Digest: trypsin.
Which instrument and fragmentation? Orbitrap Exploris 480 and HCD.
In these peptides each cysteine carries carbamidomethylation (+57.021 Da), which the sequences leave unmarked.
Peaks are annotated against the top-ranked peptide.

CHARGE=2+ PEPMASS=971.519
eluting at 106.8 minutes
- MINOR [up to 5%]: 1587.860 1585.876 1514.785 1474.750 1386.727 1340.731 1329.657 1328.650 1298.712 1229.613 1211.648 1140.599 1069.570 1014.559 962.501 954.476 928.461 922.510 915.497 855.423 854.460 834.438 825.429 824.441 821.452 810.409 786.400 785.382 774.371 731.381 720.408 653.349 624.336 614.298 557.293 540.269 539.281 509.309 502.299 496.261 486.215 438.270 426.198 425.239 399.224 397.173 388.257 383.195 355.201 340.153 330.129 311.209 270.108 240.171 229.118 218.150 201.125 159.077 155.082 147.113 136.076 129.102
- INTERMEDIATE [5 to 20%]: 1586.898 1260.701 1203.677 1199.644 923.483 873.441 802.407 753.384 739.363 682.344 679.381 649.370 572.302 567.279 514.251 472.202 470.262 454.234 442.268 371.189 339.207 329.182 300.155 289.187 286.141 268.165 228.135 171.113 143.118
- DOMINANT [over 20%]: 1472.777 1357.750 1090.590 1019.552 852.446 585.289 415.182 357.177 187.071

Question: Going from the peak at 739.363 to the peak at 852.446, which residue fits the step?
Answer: Difference 113.083, in line with leucine or isoleucine (L/I) (residue mass 113.084).

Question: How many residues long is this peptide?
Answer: The peptide has 20 residues.

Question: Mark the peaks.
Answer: 147.113 y1; 218.150 y2; 289.187 y3; 388.257 y4; 502.299 y5; 649.370 y6; 720.408 y7; 821.452 y8; 1019.552 y10; 1090.590 y11; 1203.677 y12; 1260.701 y13; 1357.750 y14; 679.381 y14 2+; 1472.777 y15; 171.113 b2; 228.135 b3; 357.177 b4; 470.262 b5; 585.289 b6; 682.344 b7; 739.363 b8; 852.446 b9; 923.483 b10; 129.102 y1-H2O; 201.125 y2-NH3; 1340.731 y14-NH3; 567.279 b6-H2O; 834.438 b9-H2O; 143.118 a2; 329.182 a4; 442.268 a5; 557.293 a6; 155.082 internal PG; 159.077 internal GE-CO; 187.071 internal GE; 229.118 internal LD; 268.165 internal PGI; 270.108 internal DPG; 286.141 internal VGE; 300.155 internal GEL; 383.195 internal LDPG; 399.224 internal VGEL; 415.182 internal GELD

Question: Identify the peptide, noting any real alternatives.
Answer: AVGELDPGIAPTTAFNVAAK
Confidence: 0.99

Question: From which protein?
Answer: Dihydroxyacetone kinase (dhaLp12, Q1M477, Rhizobium johnstonii), residues 52 to 71 (shared; other genes: 1).

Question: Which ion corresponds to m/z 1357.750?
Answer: m/z: 1357.750 | Ion: y14 | Description: the last 14 residues (PGIAPTTAFNVAAK), charge 1+